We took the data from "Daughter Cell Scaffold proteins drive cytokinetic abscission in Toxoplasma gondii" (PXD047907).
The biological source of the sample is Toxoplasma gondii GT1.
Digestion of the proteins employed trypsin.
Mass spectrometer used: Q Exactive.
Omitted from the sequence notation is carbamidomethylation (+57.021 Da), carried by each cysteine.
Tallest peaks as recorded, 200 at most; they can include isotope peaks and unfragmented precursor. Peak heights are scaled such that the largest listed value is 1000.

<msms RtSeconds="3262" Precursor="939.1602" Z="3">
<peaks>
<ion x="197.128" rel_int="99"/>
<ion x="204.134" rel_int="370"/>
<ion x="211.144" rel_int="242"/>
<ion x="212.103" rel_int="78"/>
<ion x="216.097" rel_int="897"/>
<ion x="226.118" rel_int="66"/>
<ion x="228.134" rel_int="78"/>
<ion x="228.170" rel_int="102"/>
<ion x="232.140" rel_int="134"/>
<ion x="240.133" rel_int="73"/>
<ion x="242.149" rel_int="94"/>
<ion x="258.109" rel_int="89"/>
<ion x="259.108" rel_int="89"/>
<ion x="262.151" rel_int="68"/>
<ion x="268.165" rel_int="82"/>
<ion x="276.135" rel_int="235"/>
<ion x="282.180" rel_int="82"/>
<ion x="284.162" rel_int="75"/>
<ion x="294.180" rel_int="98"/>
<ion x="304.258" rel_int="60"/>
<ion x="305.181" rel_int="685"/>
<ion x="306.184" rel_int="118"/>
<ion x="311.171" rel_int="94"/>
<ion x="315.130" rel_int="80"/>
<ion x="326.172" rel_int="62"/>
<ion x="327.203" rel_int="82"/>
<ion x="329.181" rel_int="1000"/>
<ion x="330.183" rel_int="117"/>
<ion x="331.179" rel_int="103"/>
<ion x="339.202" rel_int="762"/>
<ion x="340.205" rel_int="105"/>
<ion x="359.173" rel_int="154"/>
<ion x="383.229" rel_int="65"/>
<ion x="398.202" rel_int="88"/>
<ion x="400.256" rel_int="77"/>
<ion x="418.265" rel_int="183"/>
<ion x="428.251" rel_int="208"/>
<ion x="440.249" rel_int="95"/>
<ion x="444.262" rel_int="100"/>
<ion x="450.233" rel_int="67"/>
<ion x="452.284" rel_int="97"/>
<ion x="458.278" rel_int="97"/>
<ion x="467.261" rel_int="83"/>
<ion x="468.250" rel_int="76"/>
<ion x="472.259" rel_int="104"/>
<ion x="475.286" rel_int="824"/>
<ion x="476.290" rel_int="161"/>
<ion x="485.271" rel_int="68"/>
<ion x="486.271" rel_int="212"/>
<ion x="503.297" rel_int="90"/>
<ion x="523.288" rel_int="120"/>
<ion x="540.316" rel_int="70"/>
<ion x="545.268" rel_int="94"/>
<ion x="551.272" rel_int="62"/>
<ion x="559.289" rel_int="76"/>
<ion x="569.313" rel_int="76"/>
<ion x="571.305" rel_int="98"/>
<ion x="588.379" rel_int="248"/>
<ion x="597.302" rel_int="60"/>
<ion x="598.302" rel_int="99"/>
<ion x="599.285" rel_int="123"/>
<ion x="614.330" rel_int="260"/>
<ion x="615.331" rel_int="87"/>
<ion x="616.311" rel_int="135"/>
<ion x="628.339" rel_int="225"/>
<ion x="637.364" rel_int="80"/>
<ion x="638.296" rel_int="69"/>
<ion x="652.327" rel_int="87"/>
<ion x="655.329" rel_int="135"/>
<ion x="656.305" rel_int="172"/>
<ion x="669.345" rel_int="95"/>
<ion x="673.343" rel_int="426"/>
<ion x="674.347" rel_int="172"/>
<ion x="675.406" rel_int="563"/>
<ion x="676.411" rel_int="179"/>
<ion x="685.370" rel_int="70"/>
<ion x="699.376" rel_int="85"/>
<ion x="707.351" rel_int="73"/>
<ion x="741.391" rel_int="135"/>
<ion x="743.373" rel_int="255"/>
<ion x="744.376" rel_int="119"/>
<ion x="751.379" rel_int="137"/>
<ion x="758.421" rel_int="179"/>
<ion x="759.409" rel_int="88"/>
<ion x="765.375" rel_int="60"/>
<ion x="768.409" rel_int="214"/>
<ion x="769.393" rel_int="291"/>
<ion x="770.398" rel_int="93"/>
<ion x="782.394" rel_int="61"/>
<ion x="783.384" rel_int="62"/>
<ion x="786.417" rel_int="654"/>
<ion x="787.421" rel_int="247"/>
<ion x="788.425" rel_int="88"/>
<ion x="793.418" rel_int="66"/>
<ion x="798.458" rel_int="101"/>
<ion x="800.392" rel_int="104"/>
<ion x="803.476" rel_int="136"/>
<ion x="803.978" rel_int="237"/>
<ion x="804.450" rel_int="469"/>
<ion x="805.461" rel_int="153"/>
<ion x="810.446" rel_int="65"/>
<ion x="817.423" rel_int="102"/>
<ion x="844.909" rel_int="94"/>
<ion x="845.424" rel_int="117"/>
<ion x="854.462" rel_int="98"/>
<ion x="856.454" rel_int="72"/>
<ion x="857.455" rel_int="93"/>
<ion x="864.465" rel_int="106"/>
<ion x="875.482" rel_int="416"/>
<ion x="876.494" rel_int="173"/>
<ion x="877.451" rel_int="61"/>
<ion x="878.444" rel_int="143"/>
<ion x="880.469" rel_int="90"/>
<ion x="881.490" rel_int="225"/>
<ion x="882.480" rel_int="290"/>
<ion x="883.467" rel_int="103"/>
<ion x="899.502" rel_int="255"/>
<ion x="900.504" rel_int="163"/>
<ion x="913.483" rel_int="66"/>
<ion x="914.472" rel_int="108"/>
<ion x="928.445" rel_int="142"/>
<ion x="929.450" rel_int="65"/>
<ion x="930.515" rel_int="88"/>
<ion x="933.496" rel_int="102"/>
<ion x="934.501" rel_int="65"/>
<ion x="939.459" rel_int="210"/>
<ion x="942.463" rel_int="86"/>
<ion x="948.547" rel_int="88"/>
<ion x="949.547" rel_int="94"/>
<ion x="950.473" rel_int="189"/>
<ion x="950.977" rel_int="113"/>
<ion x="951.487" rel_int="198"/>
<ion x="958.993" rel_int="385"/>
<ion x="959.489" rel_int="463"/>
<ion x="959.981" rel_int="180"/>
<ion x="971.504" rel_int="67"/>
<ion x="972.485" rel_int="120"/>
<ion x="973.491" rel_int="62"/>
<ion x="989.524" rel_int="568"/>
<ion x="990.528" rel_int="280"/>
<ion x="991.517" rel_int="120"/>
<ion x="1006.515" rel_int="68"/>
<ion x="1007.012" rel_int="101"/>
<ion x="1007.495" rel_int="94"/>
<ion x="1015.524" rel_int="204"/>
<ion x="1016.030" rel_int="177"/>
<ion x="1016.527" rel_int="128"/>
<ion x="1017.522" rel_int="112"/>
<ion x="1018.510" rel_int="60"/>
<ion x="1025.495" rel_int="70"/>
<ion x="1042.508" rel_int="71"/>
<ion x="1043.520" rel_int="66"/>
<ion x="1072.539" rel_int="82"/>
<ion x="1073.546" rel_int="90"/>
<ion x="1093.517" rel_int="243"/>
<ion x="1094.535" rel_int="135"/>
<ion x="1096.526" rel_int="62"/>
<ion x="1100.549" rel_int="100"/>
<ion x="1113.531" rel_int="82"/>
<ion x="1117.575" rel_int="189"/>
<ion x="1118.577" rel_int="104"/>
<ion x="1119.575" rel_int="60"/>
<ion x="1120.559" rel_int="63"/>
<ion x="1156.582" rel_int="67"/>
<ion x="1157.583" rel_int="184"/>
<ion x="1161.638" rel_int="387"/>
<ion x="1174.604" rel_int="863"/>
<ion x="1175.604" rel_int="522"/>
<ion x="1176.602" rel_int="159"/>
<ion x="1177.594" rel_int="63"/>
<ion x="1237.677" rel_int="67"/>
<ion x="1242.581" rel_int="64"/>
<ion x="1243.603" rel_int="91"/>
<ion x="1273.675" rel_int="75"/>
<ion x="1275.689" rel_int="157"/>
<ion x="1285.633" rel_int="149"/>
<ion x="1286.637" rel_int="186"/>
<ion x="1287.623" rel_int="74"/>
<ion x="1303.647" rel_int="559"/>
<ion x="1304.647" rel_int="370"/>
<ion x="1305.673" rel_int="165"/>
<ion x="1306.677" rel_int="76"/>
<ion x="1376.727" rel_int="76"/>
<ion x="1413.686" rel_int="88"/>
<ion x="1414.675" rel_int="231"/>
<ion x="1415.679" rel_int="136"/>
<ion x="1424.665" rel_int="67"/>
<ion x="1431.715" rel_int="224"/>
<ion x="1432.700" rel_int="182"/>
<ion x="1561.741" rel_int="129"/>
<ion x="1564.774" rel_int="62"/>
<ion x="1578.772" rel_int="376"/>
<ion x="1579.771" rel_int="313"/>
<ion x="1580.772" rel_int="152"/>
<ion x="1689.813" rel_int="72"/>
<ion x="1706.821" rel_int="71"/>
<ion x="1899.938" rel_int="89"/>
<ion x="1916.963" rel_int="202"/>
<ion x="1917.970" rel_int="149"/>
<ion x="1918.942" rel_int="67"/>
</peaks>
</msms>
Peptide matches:
- TNLVGMGILPLQFQEGQNAESLGLTGK (99%)
Modified residues: none | Theoretical neutral mass: 2814.4586 Da | Precursor error: +0.1 ppm | Intensity explained: 66% | Species: Toxoplasma gondii | Neutral mass: 2814.459 Da | Order not shown by the fragments: T1-N2, G7-I8, P10-L11, S21-L22, G26-K27
Fragment matches: 204.134 y2 +GK; 305.181 y3 +T; 418.265 y4 +L; 475.286 y5 +G; 675.406 y7 +SL; 804.450 y8 +E; 875.482 y9 +A; 989.524 y10 +N; 1117.575 y11 +Q; 559.289 y11^2; 1174.604 y12 +G; 1303.647 y13 +E; 652.327 y13^2; 1431.715 y14 +Q; 1578.772 y15 +F; 1706.821 y16 +Q; 1916.963 y18 +PL; 958.993 y18^2; 1015.524 y19^2 +L; 216.097 b2 +TN; 329.181 b3 +L; 428.251 b4 +V; 485.271 b5 +G; 616.311 b6 +M; 786.417 b8 +GI; 899.502 b9 +L; 400.256 y4-H2O; 1100.549 y11-NH3; 1157.583 y12-NH3; 1285.633 y13-H2O; 1413.686 y14-H2O; 1414.675 y14-NH3; 707.351 y14-H2O^2; 1561.741 y15-NH3; 1689.813 y16-NH3; 844.909 y16-H2O^2; 1899.938 y18-NH3; 950.473 y18-NH3^2; 1006.515 y19-H2O^2; 1007.012 y19-NH3^2; 311.171 b3-H2O; 467.261 b5-H2O; 468.250 b5-NH3; 598.302 b6-H2O; 599.285 b6-NH3; 655.329 b7-H2O; 656.305 b7-NH3; 768.409 b8-H2O; 769.393 b8-NH3; 881.490 b9-H2O; 882.480 b9-NH3; 758.421 a8; 211.144 int(LP); 228.134 int(NL); 242.149 int(LQ); 258.109 int(QE); 276.135 int(QF); 315.130 int(QEG); 327.203 int(NLV); 339.202 int(PLQ); 359.173 int(GMGI); 452.284 int(LPLQ); 486.271 int(PLQF); 614.330 int(PLQFQ); 743.373 int(PLQFQE); 306.184 y3 13C; 330.183 b3 13C; 340.205 int(PLQ) 13C; 476.290 y5 13C; 615.331 int(PLQFQ) 13C; 676.411 y7 13C; 744.376 int(PLQFQE) 13C; 770.398 b8-NH3 13C; 787.421 b8 13C; 788.425 b8 13C2; 900.504 b9 13C; 950.977 y18-NH3^2 13C; 951.487 y18-NH3^2 13C2; 959.489 y18^2 13C; 990.528 y10 13C; 1016.030 y19^2 13C; 1016.527 y19^2 13C2; 1118.577 y11 13C; 1119.575 y11 13C2; 1175.604 y12 13C; 1176.602 y12 13C2; 1286.637 y13-H2O 13C; 1304.647 y13 13C; 1415.679 y14-NH3 13C; 1579.771 y15 13C; 1580.772 y15 13C2; 1917.970 y18 13C